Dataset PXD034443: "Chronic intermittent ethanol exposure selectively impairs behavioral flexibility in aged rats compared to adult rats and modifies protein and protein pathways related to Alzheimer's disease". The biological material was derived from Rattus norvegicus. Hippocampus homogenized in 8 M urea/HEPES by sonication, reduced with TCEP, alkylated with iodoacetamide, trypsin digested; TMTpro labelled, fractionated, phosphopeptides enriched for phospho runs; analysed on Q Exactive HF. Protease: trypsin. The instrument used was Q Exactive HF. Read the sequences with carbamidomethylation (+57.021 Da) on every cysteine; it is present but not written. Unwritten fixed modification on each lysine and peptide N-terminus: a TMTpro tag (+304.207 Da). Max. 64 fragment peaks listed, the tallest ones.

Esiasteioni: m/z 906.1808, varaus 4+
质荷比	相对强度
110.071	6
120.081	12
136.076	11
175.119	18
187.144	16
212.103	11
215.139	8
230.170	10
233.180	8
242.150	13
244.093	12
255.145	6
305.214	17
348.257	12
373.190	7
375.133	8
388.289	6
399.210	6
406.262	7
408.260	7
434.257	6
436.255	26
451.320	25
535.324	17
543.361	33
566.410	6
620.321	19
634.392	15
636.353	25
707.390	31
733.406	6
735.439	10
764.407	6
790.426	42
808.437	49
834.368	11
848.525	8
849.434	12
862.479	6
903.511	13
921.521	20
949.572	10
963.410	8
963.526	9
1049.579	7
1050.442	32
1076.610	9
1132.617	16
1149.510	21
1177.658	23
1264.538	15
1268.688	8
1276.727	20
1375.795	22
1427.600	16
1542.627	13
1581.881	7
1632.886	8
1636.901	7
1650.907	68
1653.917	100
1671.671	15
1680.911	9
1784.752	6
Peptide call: TTEATLQTIQDMVTIEDYDVSECFQHSR [0.99]
Chemical formula: C147[13C]7H242N38[15N]2O56S2; Monoisotopic mass: 3620.6935 Da; Error: +0.2 ppm; Backbone bonds with an ion: 17 of 27; Neutral mass: 3620.694 Da; Order not fixed by the main ion series: T2-E3, T8-T14, C23-Q25, H26-S27
Fragment assignments:
* 110.07 = imm(H)
* 120.08 = imm(F)
* 136.08 = imm(Y)
* 175.12 = y1
* 305.21 = tag ion
* 375.13 = int. QDM
* 399.21 = y3
* 406.26 = b1
* 636.35 = b3
* 707.39 = b4
* 790.43 = b5-H2O
* 808.44 = b5
* 834.37 = y6
* 903.51 = b6-H2O
* 921.52 = b6
* 963.41 = y7
* 1049.58 = b7
* 1050.44 = y8
* 1132.62 = b8-H2O
* 1149.51 = y9
* 1264.54 = y10
* 1427.60 = y11
* 1542.63 = y12
* 1671.67 = y13
* 1784.75 = y14
Likely co-fragmented peptide: MVVTLTFGDVVAVR (2+, m/z 906.03): b2 535.32, y5 543.36, b3 634.39, b4 735.44, b5 848.53, y8 862.48, b6 949.57, y9 963.53, y10 1076.61, y11 1177.66, b9 1268.69, y12 1276.73, y13 1375.80